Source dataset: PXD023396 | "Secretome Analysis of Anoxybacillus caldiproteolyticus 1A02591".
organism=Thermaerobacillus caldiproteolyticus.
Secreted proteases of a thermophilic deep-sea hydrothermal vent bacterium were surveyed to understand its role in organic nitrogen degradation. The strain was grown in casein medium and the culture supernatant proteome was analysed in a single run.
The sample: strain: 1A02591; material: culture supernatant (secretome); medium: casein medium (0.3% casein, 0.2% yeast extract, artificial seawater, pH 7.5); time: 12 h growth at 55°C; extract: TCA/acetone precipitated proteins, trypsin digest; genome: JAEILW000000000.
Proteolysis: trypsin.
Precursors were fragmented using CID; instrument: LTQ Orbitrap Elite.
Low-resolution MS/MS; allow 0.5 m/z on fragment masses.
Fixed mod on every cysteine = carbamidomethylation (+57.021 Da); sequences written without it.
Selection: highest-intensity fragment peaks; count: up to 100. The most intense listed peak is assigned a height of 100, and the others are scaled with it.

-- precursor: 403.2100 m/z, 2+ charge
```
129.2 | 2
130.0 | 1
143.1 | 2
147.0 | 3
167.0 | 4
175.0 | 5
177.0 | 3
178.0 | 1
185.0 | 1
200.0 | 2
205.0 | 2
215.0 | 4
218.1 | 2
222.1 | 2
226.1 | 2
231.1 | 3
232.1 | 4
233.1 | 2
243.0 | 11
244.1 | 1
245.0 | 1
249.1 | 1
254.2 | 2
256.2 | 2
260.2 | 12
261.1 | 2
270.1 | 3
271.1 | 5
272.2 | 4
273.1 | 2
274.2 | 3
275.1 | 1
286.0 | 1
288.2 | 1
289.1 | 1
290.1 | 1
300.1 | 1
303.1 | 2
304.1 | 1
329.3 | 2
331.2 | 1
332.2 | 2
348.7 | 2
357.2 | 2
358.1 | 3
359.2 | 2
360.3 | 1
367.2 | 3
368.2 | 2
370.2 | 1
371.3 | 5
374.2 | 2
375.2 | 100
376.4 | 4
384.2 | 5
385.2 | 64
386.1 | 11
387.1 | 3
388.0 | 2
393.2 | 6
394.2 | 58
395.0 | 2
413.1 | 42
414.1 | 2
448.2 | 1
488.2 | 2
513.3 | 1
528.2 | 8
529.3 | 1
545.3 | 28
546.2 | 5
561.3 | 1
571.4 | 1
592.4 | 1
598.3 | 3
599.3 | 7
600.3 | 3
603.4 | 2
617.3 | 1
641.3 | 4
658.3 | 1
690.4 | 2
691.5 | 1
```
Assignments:
- 375.2: y3
- 394.2: precursor-H2O(2+)
- 413.1: b4-H2O
- 545.3: y5
- 260.2: y2
- 243.0: b2-H2O
- 528.2: b5-H2O
- 546.2: b5
- 641.3: b6-H2O
- 376.4: y3+i
- 147.0: y1
- 358.1: y3-NH3
- 414.1: b4-H2O+i
- 529.3: b5-H2O+i
Matches:
1. EMGIDLK (99%)
Molecular formula: C34H60N8O12S | Theoretical neutral mass: 804.4051 Da | Explained intensity: 55% | Protein match: Thioredoxin-related protein (HNR31_001488, A0A7V9Z620) | Position in protein: 97-103 | Organism: Thermaerobacillus caldiproteolyticus | Neutral mass: 804.405 Da